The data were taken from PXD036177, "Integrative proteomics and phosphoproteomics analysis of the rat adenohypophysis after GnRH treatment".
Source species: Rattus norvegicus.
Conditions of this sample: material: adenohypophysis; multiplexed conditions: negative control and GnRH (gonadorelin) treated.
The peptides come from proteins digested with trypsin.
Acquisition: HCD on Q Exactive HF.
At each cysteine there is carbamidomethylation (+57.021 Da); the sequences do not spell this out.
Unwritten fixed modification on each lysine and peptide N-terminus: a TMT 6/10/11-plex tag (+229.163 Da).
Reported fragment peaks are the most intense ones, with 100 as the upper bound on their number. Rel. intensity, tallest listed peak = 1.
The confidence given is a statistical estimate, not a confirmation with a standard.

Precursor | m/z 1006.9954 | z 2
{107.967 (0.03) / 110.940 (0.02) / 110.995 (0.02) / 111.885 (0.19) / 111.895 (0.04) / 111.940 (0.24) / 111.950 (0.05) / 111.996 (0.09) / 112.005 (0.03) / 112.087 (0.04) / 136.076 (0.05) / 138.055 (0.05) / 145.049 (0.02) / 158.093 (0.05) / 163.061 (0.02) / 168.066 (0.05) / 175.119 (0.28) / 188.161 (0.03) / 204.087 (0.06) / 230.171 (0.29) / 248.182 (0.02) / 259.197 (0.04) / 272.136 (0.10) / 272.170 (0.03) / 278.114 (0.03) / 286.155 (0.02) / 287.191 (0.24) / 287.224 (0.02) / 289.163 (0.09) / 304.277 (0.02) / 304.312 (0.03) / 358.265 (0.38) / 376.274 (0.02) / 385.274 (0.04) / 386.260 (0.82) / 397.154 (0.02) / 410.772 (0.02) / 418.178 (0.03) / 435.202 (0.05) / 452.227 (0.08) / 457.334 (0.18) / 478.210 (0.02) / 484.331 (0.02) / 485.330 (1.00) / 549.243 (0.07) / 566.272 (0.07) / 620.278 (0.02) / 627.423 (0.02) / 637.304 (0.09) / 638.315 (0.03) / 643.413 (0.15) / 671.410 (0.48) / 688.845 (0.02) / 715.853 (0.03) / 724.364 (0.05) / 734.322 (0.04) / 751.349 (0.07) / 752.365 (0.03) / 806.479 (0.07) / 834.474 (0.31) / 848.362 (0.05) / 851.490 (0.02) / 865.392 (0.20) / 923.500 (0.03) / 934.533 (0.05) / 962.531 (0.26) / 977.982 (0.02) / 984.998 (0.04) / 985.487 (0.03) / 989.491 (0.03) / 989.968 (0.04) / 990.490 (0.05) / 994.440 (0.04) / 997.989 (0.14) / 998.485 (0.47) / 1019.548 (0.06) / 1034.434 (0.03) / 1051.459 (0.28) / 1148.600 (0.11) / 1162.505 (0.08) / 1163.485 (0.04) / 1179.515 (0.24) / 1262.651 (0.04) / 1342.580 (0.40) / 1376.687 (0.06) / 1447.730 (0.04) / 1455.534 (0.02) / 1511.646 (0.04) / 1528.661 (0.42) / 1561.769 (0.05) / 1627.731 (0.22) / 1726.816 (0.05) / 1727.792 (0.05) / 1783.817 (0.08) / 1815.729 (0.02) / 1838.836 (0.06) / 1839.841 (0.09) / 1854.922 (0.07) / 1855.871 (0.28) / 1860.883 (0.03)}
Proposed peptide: GVVWYQGENNANYNR, secure, 99%
Mods: only the fixed ones | Precursor mass error: +2.9 ppm | Backbone bonds with an ion: 14 of 14 | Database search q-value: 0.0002 | Protein's organism: Rattus norvegicus | Residues whose order the peaks leave open: none
Fragment annotation: 112.087 immonium R-NH3, 136.076 immonium Y, 158.093 y1-NH3, 175.119 y1, 230.171 tag ion, 259.197 a1, 272.136 y2-NH3, 278.114 int NY, 286.155 int VW, 287.191 b1, 289.163 y2, 358.265 a2, 386.260 b2, 435.202 y3-NH3, 452.227 y3, 457.334 a3, 478.210 int WYQ, 485.330 b3, 549.243 y4-NH3, 566.272 y4, 620.278 y5-NH3, 637.304 y5, 643.413 a4, 671.410 b4, 734.322 y6-NH3, 751.349 y6, 806.479 a5, 834.474 b5, 848.362 y7-NH3, 865.392 y7, 934.533 a6, 962.531 b6, 994.440 y8, 997.989 precursor-H2O^2, 998.485 precursor-NH3^2, 1019.548 b7, 1034.434 y9-NH3, 1051.459 y9, 1148.600 b8, 1162.505 y10-NH3, 1179.515 y10, 1262.651 b9, 1342.580 y11, 1376.687 b10, 1447.730 b11, 1511.646 y12-NH3, 1528.661 y12, 1561.769 b12, 1627.731 y13, 1726.816 y14